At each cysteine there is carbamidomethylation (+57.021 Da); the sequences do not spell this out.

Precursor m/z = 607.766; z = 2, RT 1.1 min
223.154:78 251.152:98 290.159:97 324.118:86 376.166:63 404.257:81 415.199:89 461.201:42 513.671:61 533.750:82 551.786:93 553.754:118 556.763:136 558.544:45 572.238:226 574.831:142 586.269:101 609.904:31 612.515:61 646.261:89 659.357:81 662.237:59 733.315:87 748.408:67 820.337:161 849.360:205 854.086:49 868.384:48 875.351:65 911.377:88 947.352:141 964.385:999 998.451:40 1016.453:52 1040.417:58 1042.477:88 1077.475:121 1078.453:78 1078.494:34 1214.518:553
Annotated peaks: 964.385 (y8), 849.360 (y7), 947.352 (y8-NH3), 1077.475 (y9), 251.152 (b2), 415.199 (y3-H2O), 646.261 (y5-NH3), 911.377 (b8), 223.154 (a2), 1040.417 (b9)
Possible peptides:
1) HLDGETEEER (very strong)
Chemical formula: C48H75N15O22
Theoretical neutral mass: 1213.5211 Da
Bonds covered: 5 of 9
From protein: Glutathione S-transferase Mu 1 (Gstm1, P10649)
Position in protein: 85-94
Organism: Mus musculus
Order not fixed by the main ion series: G4-E8

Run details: Species sampled: Mus musculus. Sperm lysed in 6 M urea, methanol-chloroform precipitation, Rapigest, DTT reduction, iodoacetamide alkylation, in-solution trypsin digestion, C18 tip cleanup; nanoLC C18 18-min gradient on timsTOF Pro, positive mode. The sample: material: sperm; genotype: wild type; extract: urea lysate, trypsin digest. Proteolysis: trypsin. Tandem mass spectra were obtained on timsTOF Pro.